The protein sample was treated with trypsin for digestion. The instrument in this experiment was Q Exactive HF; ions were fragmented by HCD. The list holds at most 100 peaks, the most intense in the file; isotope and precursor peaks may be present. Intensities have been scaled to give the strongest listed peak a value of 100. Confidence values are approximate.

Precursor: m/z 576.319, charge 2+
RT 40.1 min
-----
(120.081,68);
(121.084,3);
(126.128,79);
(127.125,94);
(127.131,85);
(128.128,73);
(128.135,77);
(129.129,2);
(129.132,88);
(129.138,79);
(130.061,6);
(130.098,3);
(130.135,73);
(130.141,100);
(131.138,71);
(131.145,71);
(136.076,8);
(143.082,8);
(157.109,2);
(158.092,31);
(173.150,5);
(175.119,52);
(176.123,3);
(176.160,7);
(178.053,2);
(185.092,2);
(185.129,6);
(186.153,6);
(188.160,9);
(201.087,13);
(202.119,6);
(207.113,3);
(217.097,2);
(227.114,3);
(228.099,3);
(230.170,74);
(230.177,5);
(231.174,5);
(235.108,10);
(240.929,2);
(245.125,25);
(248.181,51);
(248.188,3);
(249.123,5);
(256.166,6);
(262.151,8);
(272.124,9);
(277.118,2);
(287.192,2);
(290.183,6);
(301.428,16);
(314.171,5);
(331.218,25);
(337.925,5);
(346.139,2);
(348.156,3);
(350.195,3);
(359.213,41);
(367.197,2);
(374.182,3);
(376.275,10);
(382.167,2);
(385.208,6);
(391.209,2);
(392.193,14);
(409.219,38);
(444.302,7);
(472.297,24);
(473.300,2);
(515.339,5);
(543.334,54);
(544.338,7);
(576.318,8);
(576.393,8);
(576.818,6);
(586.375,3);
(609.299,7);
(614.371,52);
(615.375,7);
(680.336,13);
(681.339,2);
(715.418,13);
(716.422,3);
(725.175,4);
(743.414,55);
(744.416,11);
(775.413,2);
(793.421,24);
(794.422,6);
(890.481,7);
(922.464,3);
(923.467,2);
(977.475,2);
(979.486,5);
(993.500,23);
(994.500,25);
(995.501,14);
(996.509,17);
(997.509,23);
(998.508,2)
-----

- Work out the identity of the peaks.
  * 175.12 = y1 +R
* 262.15 = y2 +S
* 409.22 = y3 +F
* 609.30 = y5 +AE
* 680.34 = y6 +A
* 793.42 = y7 +L
* 359.21 = b1 +[+229.1629]-E
* 472.30 = b2 +L
* 543.33 = b3 +A
* 614.37 = b4 +A
* 743.41 = b5 +E
* 890.48 = b6 +F
* 157.11 = y1-H2O
* 158.09 = y1-NH3
* 245.13 = y2-NH3
* 391.21 = y3-H2O
* 392.19 = y3-NH3
* 775.41 = y7-H2O
* 331.22 = a1
* 444.30 = a2
* 515.34 = a3
* 586.38 = a4
* 715.42 = a5
* 576.32 = parent++
* 143.08 = AA internal
* 185.13 = LA internal
* 201.09 = AE internal
* 207.11 = FS-CO internal
* 217.10 = FS-H2O internal
* 235.11 = FS internal
* 249.12 = EF-CO internal
* 256.17 = LAA internal
* 272.12 = AAE internal
* 277.12 = EF internal
* 348.16 = AEF internal
* 385.21 = LAAE internal
* 120.08 = imm. F
* 230.17 = tag ion
* 126.13 = tag reporter
* 127.13 = tag reporter
* 127.13 = tag reporter
* 128.13 = tag reporter
* 128.14 = tag reporter
* 129.13 = tag reporter
* 129.13 = tag reporter
* 129.14 = tag reporter
* 130.14 = tag reporter
* 130.14 = tag reporter
* 131.14 = tag reporter
* 131.15 = tag reporter
* 121.08 = imm. F M+1
* 176.12 = y1 M+1
* 231.17 = tag ion M+1
* 473.30 = b2 M+1
* 544.34 = b3 M+1
* 576.82 = parent++ M+1
* 615.38 = b4 M+1
* 681.34 = y6 M+1
* 716.42 = a5 M+1
* 744.42 = b5 M+1
* 794.42 = y7 M+1

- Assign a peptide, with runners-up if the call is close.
  [+229.1629]-ELAAEFSR
Match confidence: firm

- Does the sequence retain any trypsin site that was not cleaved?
  Missed sites: 0.

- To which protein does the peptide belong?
  Receptor tyrosine-protein kinase erbB-4 (Erbb4, Q61527), residues 969 to 976.

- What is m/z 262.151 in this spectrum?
  The ion at m/z 262.151 is y2, corresponding to the last 2 residues (SR), charge 1+.